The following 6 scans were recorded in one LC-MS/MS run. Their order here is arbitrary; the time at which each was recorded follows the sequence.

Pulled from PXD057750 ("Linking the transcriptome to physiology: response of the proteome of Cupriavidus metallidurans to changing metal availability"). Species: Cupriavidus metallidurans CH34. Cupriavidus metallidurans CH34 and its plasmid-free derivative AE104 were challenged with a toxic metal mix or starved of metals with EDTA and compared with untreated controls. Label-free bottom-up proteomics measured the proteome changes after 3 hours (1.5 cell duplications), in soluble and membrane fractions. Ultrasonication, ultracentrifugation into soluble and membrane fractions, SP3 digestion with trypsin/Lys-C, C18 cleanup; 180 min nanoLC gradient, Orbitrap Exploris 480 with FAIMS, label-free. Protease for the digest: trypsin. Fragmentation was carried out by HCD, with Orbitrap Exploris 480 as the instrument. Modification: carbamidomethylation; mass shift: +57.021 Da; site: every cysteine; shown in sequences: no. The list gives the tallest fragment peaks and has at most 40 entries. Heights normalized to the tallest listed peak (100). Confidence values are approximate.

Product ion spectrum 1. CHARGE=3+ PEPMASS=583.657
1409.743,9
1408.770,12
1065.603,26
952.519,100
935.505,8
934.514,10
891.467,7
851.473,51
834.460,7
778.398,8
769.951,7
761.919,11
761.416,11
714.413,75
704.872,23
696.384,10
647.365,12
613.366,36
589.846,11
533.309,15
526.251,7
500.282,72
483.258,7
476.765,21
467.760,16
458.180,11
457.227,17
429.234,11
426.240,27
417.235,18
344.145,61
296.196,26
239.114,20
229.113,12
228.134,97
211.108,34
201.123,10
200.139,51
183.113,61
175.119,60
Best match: LNIDDLITHTLPLDR
Conf.: confident
Identified fragments:
- 175.119: y1
- 500.282: y4
- 613.366: y5
- 714.413: y6
- 851.473: y7
- 426.240: y7++
- 952.519: y8
- 476.765: y8++
- 1065.603: y9
- 533.309: y9++
- 589.846: y10++
- 647.365: y11++
- 704.872: y12++
- 761.416: y13++
- 228.134: b2
- 483.258: y4-NH3
- 417.235: y7-H2O++
- 934.514: y8-H2O
- 467.760: y8-H2O++
- 211.108: b2-NH3
- 200.139: a2
- 239.114: TH internal
- 344.145: IDD internal
- 457.227: IDDL internal
- 761.919: y13++ isotope
Elution time: 137.5 minutes

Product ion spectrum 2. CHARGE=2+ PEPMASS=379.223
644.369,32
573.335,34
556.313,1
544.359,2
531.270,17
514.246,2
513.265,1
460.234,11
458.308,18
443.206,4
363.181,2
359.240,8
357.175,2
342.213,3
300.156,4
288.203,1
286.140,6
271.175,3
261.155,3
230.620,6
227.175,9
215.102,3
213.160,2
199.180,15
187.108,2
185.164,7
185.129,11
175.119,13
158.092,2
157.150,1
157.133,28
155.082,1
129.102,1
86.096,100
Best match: ILAPGMR
Conf.: fairly confident
Identified fragments:
- 175.119: y1
- 363.181: y3
- 460.234: y4
- 230.620: y4++
- 531.270: y5
- 227.175: b2
- 158.092: y1-NH3
- 443.206: y4-NH3
- 514.246: y5-NH3
- 199.180: a2
- 155.082: PG internal
- 157.133: LA-CO internal
- 185.129: LA internal
- 86.096: imm. L/I
Elution time: 38.2 minutes

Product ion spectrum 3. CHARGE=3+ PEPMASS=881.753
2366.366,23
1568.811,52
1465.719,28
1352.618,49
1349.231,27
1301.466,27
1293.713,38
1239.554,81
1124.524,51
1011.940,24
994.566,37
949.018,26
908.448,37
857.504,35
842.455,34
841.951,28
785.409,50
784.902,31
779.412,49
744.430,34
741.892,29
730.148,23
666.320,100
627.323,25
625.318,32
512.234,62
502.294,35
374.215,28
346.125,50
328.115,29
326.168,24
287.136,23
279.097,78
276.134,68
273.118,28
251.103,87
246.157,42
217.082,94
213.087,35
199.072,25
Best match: DYFQPDIGEILIDTDEIYEQAR
Conf.: confident
Identified fragments:
- 246.157: y2
- 374.215: y3
- 666.320: y5
- 779.412: y6
- 908.448: y7
- 512.234: y8++
- 1124.524: y9
- 1239.554: y10
- 1352.618: y11
- 1465.719: y12
- 279.097: b2
- 251.103: a2
- 213.087: PD internal
- 276.134: FQ internal
- 625.318: PDIGEI internal
Looks chimeric with: TDEESGQTIISGMGELHLEILVDR (3+), giving b2 217.082, b3 346.125, y6 744.430, y7 857.504, y8 994.566, y11 1293.713, y14 1568.811
Elution time: 159.4 minutes

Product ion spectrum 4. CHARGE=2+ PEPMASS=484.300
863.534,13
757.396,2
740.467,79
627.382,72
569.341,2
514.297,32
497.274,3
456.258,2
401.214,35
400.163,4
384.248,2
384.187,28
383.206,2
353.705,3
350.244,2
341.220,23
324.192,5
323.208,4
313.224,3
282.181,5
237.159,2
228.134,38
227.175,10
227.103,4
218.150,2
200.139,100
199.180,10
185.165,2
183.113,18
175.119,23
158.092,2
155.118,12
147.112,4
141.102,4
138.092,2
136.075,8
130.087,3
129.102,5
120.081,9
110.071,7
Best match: NLLLIPER
Conf.: confident
Identified fragments:
- 175.119: y1
- 401.214: y3
- 514.297: y4
- 627.382: y5
- 740.467: y6
- 228.134: b2
- 341.220: b3
- 158.092: y1-NH3
- 383.206: y3-H2O
- 384.187: y3-NH3
- 497.274: y4-NH3
- 323.208: b3-H2O
- 324.192: b3-NH3
- 200.139: a2
- 313.224: a3
- 199.180: LL-CO internal
- 227.103: PE internal
- 227.175: LL internal
Elution time: 85.8 minutes

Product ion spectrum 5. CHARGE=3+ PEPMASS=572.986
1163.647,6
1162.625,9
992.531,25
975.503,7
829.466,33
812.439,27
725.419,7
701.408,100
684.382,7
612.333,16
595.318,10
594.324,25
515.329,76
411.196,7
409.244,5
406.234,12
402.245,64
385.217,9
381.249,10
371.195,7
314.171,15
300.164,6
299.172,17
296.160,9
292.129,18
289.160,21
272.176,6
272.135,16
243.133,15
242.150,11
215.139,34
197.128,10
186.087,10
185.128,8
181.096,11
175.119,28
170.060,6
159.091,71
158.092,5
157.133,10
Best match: ELALQGLYQWLLNR
Conf.: confident
Identified fragments:
- 175.119: y1
- 289.160: y2
- 402.245: y3
- 515.329: y4
- 701.408: y5
- 829.466: y6
- 992.531: y7
- 1162.625: y9
- 243.133: b2
- 314.171: b3
- 612.333: b6
- 725.419: b7
- 158.092: y1-NH3
- 272.135: y2-NH3
- 385.217: y3-NH3
- 684.382: y5-NH3
- 812.439: y6-NH3
- 975.503: y7-NH3
- 296.160: b3-H2O
- 409.244: b4-H2O
- 594.324: b6-H2O
- 215.139: a2
- 157.133: LA-CO internal
- 185.128: LA internal
- 186.087: QG internal
- 242.150: LQ internal
- 292.129: YQ internal
- 299.172: LQG internal
- 159.091: imm. W
Elution time: 165.0 minutes

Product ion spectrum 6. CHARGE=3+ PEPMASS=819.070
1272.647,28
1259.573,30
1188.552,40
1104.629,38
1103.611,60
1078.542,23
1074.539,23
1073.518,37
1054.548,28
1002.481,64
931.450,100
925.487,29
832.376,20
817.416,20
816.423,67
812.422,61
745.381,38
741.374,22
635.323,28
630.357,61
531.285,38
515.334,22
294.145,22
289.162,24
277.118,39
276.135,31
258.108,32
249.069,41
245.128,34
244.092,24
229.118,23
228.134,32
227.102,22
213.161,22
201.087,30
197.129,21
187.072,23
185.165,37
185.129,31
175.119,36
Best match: ALDQLEAAIEAAADAADADVEINR
Conf.: confident
Identified fragments:
- 175.119: y1
- 289.162: y2
- 531.285: y4
- 630.357: y5
- 745.381: y6
- 816.423: y7
- 931.450: y8
- 1002.481: y9
- 1073.518: y10
- 1188.552: y11
- 1259.573: y12
- 1078.542: y21++
- 185.129: b2
- 741.374: b7
- 812.422: b8
- 925.487: b9
- 1054.548: b10
- 187.072: AD internal
- 201.087: EA internal
- 228.134: IN internal
- 229.118: LD internal
- 244.092: DQ internal
- 258.108: AAD internal
Elution time: 160.0 minutes